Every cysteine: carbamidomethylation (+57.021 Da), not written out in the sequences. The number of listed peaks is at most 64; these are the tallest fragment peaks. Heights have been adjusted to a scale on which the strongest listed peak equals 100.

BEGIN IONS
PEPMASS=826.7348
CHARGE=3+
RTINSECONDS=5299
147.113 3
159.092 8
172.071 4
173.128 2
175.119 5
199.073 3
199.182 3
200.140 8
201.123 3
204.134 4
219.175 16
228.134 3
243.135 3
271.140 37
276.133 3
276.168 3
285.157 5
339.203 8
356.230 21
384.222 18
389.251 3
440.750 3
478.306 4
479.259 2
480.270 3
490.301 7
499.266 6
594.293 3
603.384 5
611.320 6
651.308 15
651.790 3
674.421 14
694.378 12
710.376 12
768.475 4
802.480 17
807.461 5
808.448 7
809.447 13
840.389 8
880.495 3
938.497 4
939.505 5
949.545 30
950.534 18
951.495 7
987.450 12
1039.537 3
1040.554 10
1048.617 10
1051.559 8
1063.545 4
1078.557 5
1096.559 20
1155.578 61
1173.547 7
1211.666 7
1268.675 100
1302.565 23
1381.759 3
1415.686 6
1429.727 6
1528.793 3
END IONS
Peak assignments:
ion	m/z
y_1+ +K	147.113
y_2+ +G	204.134
y_5+ +GAF	479.259
y_6+ +D	594.293
y_7+ +G	651.308
y_11+	1063.545
b_4+	499.266
b_7+ +PED	840.389
b_8+ +F	987.450
b_9+ +W	1173.547
b_10+ +E	1302.565
b_10++	651.790
b_11+ +I	1415.686
immonium W	159.092
Peptide matches:
1. RDLNPEDFWEIIGELGDGAFGK [0.99]
Modifications: none
Theoretical neutral mass: 2477.1863 Da
Precursor error: -1.5 ppm
Share of listed intensity explained: 16%
Bond coverage: 11 of 21
Protein: STE20-like serine/threonine-protein kinase (SLK, Q9H2G2)
Residues: 26-47
Species: Homo sapiens
Stretches of unproven order: R1-N4, P5-D7, I12-L15, G18-F20
Probable co-eluting peptide: VGNIIDTMITDAFLK, 2+, precursor 825.94. Ions: b_3+ 271.140, b_4+ 384.222, y_4+ 478.306, y_6+ 694.378, y_7+ 807.461, y_8+ 938.497

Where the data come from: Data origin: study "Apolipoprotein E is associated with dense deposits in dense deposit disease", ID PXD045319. The sample is from Homo sapiens. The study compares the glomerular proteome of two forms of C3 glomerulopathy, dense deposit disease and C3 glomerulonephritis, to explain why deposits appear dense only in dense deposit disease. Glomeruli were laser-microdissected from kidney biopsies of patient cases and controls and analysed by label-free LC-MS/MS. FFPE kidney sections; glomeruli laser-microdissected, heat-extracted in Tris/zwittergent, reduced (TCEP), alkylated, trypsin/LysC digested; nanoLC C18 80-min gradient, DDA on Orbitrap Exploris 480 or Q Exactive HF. Sample conditions: material: laser-microdissected glomeruli (FFPE kidney biopsy); clinical group: C3 glomerulonephritis. Proteins were digested with trypsin.